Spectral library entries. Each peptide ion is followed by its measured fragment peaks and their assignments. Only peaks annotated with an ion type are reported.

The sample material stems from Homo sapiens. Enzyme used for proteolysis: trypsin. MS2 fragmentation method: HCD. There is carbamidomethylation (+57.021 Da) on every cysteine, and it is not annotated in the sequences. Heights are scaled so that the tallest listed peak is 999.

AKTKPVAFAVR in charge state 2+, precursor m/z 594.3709
    988.597 (217) [y(9)]
    970.586 (30) [y(9)-H2O]
    887.547 (120) [y(8)]
    759.453 (999) [y(7)]
    742.426 (17) [y(7)-NH3]
    662.401 (30) [y(6)]
    585.864 (64) [prec-H2O++ isotope]
    585.366 (54) [prec-H2O++]
    563.334 (39) [y(5)]
    558.849 (35) [y(10)++]
    494.802 (29) [y(9)++]
    492.293 (18) [y(4)]
    485.796 (21) [y(9)-H2O++]
    444.278 (55) [y(8)++]
    429.283 (68) [b(4)]
    411.272 (10) [b(4)-H2O]
    380.231 (36) [y(7)++]
    358.247 (21) [int KTK]
    301.189 (101) [b(3)]
    283.177 (38) [b(3)-H2O]
    230.151 (230) [int KT]
    212.140 (77) [int KT-H2O]
    200.140 (196) [b(2)]
    183.114 (13) [b(2)-NH3]
    175.119 (48) [y(1)]
ID confidence: confident